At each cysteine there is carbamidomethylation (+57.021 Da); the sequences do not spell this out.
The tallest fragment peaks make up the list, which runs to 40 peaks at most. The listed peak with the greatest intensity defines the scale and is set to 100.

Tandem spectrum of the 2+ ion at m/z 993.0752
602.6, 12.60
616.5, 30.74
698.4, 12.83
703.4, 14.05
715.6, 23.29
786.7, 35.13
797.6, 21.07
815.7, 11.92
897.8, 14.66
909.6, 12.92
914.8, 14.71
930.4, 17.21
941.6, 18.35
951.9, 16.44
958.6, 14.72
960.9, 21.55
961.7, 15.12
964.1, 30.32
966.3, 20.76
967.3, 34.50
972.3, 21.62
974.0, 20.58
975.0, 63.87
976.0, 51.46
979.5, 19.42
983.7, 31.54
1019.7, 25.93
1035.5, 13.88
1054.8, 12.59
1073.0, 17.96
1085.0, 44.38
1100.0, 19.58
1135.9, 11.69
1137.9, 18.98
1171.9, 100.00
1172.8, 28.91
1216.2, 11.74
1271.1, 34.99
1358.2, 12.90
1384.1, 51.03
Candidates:
#1 LFGANVLVSGLQGLGVEIAK (fairly high, 90%)
Chemical formula: C91H153N23O26
Calculated mass: 1984.1357 Da
Error: +0.1 ppm
Observed mass: 1984.136 Da
Fragment annotation: 602.6: b6, 616.5: y6, 715.6: b7, 786.7: y8, 797.6: b8-NH3, 897.8: y9-NH3, 914.8: y9, 983.7: parent-H2O++, 1054.8: b11-NH3, 1085.0: y11, 1171.9: y12, 1172.8: y12 13C, 1271.1: y13, 1384.1: y14

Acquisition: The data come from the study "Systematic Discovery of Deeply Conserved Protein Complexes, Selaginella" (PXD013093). The sample was taken from Selaginella moellendorffii. Experimental condition: run type: fraction series; material: green tissue; extract: native protein extract, size exclusion chromatography; fraction: SEC fraction 33. Enzyme: trypsin. The instrument in this experiment was Orbitrap Fusion Lumos. The fragment scans are low resolution (about ±0.5 m/z).